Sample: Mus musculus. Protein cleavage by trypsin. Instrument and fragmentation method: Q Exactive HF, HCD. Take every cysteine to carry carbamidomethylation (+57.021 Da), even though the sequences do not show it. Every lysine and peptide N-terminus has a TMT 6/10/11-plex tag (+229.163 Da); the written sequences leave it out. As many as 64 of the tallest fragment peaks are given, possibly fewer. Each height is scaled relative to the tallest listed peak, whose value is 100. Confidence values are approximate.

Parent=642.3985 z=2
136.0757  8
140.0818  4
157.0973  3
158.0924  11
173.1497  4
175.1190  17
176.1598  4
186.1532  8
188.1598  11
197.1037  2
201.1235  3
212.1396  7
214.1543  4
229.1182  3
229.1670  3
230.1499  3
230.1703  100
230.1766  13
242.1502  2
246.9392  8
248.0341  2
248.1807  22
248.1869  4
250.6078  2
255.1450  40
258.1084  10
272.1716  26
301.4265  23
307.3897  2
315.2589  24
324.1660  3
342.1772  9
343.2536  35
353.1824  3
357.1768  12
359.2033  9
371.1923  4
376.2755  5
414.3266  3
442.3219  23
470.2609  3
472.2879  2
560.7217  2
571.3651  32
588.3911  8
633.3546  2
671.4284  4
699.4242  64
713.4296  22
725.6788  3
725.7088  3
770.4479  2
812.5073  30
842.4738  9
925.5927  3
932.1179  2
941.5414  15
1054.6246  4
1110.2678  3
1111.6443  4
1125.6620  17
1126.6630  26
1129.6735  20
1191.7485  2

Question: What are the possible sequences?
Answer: LVEQLLSPR (confidence 99%)

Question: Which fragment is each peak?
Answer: y1-NH3+ = 158.0924 | y1+ = 175.1190 | internal LS = 201.1235 | internal QL-CO = 214.1543 | internal VE = 229.1182 | intact tag = 230.1703 | internal QL = 242.1502 | y2-NH3+ = 255.1450 | internal EQ = 258.1084 | y2+ = 272.1716 | a1+ = 315.2589 | y3-NH3+ = 342.1772 | b1+ = 343.2536 | internal EQL-H2O = 353.1824 | internal VEQ = 357.1768 | y3+ = 359.2033 | internal EQL = 371.1923 | a2+ = 414.3266 | b2+ = 442.3219 | internal VEQL = 470.2609 | y4+ = 472.2879 | b3+ = 571.3651 | a4+ = 671.4284 | b4+ = 699.4242 | y6+ = 713.4296 | b5+ = 812.5073 | y7+ = 842.4738 | b6+ = 925.5927 | y8+ = 941.5414

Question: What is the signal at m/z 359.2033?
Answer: m/z: 359.2033 | Ion: y3+ | Description: the last 3 residues (SPR), charge 1+

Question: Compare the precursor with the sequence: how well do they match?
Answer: From the calculated m/z, 642.3979, an error of +1.0 ppm follows.

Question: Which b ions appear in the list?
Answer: b1, b2, b3, b4, b5 and b6.

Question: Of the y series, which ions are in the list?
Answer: y1, y2, y3, y4, y6, y7 and y8.